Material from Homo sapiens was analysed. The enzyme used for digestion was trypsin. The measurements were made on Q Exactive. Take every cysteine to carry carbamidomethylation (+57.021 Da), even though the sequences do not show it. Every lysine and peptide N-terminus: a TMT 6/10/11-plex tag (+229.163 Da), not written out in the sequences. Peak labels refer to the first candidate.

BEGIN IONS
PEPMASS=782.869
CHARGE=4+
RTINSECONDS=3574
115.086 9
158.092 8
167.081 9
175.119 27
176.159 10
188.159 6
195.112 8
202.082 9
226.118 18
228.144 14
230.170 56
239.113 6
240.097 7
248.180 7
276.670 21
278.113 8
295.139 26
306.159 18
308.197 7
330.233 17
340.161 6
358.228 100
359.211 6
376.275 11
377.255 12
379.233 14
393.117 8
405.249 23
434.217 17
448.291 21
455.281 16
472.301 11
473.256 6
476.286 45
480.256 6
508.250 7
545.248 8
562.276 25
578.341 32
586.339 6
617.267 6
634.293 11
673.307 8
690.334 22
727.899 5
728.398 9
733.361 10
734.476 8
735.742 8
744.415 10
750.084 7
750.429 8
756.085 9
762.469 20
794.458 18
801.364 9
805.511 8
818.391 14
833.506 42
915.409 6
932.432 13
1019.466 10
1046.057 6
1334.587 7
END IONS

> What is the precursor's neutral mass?
Subtract 1.00728 from the m/z and multiply the result by 4: 3127.447 Da.

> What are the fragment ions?
175.119 is y1, 306.159 is y2, 434.217 is y3, 562.276 is y4, 690.334 is y5, 818.391 is y6, 932.432 is y7, 1019.466 is y8, 1334.587 is y12, 358.228 is b1, 455.281 is b2, 762.469 is b5, 833.506 is b6, 158.092 is y1-17, 545.248 is y4-17, 673.307 is y5-17, 801.364 is y6-17, 915.409 is y7-17, 330.233 is a1, 734.476 is a5, 805.511 is a6, 195.112 is internal PP, 202.082 is internal SN, 226.118 is internal PQ, 308.197 is internal PPL, 340.161 is internal PQGG, 379.233 is internal PPLA, 393.117 is internal PQS(ph), 405.249 is internal PPPL, 476.286 is internal PPPLA, 230.170 is intact tag

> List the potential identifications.
QPPPLAPQS(ph)PQGGVMGGSNSNQQQQMR - firm, 98%

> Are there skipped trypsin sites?
No site was missed.

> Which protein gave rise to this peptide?
Transcriptional coactivator YAP1 (YAP1, P46937), residues 281 to 307.

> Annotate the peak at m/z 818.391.
The peak at m/z 818.391 is assigned to y6, which represents the last 6 residues (QQQQMR), charge 1+.

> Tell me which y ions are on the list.
y1, y2, y3, y4, y5, y6, y7, y8 and y12.